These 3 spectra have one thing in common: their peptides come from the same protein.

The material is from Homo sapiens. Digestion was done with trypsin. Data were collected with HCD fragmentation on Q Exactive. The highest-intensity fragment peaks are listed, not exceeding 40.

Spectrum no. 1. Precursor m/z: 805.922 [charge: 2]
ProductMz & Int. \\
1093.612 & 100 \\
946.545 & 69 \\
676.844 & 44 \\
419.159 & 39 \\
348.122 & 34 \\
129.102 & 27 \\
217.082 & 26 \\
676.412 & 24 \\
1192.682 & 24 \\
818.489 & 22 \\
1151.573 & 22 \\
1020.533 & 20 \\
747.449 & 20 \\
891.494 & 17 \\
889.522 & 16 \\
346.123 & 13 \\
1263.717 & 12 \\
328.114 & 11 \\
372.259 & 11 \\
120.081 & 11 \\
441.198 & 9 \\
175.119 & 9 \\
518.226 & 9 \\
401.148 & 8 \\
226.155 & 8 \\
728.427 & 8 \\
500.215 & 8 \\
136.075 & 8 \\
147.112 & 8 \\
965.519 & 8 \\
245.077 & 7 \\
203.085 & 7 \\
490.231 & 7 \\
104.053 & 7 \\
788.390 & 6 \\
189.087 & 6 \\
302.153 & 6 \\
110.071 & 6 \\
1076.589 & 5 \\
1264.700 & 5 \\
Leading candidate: SEMAVFGAAAPYLRK (prob. 99%)
Fragment ions:
- y1, 147.112
- y5, 676.412
- y6, 747.449
- y7, 818.489
- y8, 889.522
- y9, 946.545
- y10, 1093.612
- y11, 1192.682
- y12, 1263.717
- b2, 217.082
- b3, 348.122
- b4, 419.159
- b5, 518.226
- y1-H2O, 129.102
- y10-NH3, 1076.589
- b4-H2O, 401.148
- b5-H2O, 500.215
- a2, 189.087
- a5, 490.231
- int MA, 203.085
- int MAV, 302.153
- imm(M), 104.053
- imm(F), 120.081
- imm(Y), 136.075

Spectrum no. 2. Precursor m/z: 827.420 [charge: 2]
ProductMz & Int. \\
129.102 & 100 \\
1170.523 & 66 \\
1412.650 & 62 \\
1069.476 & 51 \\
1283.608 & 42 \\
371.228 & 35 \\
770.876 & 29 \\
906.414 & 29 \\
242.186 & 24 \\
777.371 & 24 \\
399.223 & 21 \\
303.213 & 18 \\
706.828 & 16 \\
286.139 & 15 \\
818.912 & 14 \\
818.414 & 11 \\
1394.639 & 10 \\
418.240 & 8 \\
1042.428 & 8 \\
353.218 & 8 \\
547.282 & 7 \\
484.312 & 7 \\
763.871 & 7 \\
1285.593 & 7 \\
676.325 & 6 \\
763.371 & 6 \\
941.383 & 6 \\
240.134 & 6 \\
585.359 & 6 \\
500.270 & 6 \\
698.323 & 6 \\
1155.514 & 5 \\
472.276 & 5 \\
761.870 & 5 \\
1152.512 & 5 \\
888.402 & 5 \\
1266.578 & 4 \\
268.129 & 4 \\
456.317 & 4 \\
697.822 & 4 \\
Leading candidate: IKELTYQ[Deamidated]TEEDRK (prob. 99%)
Fragment ions:
- y2, 303.213
- y3, 418.240
- y4, 547.282
- y5, 676.325
- y6, 777.371
- y7, 906.414
- y8, 1069.476
- y9, 1170.523
- y10, 1283.608
- y11, 1412.650
- y11²⁺, 706.828
- y12²⁺, 770.876
- b2, 242.186
- b3, 371.228
- b4, 484.312
- b5, 585.359
- y1-H2O, 129.102
- y7-H2O, 888.402
- y9-H2O, 1152.512
- y10-NH3, 1266.578
- y11-H2O, 1394.639
- y11-H2O²⁺, 697.822
- y12-H2O²⁺, 761.870
- b3-H2O, 353.218
- a4, 456.317
- parent-H2O²⁺, 818.414
- parent-NH3²⁺, 818.912
- int KELT, 472.276
- y11-H2O²⁺ M+1, 698.323

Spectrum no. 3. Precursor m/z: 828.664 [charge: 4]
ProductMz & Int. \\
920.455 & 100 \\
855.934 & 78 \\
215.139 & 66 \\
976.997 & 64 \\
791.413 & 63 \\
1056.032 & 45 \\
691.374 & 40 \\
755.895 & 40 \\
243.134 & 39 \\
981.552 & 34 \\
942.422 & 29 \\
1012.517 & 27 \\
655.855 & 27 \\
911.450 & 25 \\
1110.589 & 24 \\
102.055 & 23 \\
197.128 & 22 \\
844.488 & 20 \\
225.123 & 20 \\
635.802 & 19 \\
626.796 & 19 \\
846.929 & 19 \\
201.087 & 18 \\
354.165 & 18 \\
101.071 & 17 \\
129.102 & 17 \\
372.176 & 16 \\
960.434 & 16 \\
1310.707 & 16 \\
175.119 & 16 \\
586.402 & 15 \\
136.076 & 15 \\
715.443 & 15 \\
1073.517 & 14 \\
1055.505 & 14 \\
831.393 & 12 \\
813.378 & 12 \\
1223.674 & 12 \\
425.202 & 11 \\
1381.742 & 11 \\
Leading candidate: Q[Deamidated]LEAEKMELQSALEEAEASLEHEEGKILR (prob. 99%)
Fragment ions:
- y1, 175.119
- y5, 586.402
- y6, 715.443
- y7, 844.488
- y8, 981.552
- y9, 1110.589
- y10, 1223.674
- y11, 1310.707
- y11²⁺, 655.855
- y12, 1381.742
- y12²⁺, 691.374
- y13²⁺, 755.895
- y14²⁺, 791.413
- y15²⁺, 855.934
- y16²⁺, 920.455
- y17²⁺, 976.997
- y18²⁺, 1012.517
- y19²⁺, 1056.032
- b2, 243.134
- b3, 372.176
- b7, 831.393
- b8, 960.434
- b9, 1073.517
- y15-H2O²⁺, 846.929
- y16-H2O²⁺, 911.450
- b2-H2O, 225.123
- b3-H2O, 354.165
- b4-H2O, 425.202
- b7-H2O, 813.378
- b8-H2O, 942.422
- b9-H2O, 1055.505
- b11-H2O²⁺, 635.802
- a1, 102.055
- a2, 215.139
- int EA, 201.087
- imm(Q), 101.071

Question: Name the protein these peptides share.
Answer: Myosin-7 (MYH7, P12883).